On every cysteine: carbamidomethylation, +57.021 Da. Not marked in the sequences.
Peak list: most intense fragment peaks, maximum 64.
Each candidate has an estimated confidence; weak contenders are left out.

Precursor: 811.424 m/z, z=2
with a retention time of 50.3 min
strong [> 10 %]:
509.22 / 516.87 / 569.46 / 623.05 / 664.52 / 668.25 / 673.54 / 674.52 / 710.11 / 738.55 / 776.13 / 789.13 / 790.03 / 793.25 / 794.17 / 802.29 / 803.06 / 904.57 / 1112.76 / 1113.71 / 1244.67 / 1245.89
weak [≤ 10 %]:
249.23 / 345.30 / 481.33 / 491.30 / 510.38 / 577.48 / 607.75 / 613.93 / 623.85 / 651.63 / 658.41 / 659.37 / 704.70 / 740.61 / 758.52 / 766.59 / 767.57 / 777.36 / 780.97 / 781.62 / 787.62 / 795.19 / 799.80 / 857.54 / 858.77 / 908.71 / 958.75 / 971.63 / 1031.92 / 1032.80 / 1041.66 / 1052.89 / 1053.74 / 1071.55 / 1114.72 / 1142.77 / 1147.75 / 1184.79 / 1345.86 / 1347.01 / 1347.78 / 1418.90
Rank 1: YITPDKVHVMYAGK
Confidence in the match: high, 99%
Alternatives: n/a
Intensity explained: 47% | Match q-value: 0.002 | From protein: FeS assembly ATPase SufC (sufC, A0A0H3K7Q2) | Location: 211-224 | Protein's organism: Staphylococcus aureus | Cleavage: one end was not made by the enzyme | Order taken from the database: Y1-I2, V7-H8
Labelled peaks: 249.23 a2; 516.87 y9++; 569.46 y5; 613.93 y11-H2O++; 623.05 y11++; 664.52 y12-H2O++; 668.25 y6; 673.54 y12++; 710.11 b12++; 738.55 b13++; 802.29 parent-H2O++; 904.57 y8; 1032.80 y9; 1053.74 b9; 1147.75 y10; 1184.79 b10; 1244.67 y11; 1345.86 y12; 1347.01 y12 M+1; 1347.78 b11; 1418.90 b12

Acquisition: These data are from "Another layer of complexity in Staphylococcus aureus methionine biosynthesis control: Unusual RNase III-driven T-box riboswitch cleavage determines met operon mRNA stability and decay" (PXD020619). This sample is of Staphylococcus aureus subsp. aureus str. Newman origin. Sample details: strain: Newman; material: cells; medium: chemically defined medium without methionine; treatment: methionine addition after methionine deprivation; dose: 10 mM methionine; time: 240 min after methionine addition; method: Orbitrap Elite, label-free. Cleavage enzyme: trypsin. The fragmentation method was CID. MS2 resolution: low (0.5 m/z tolerance).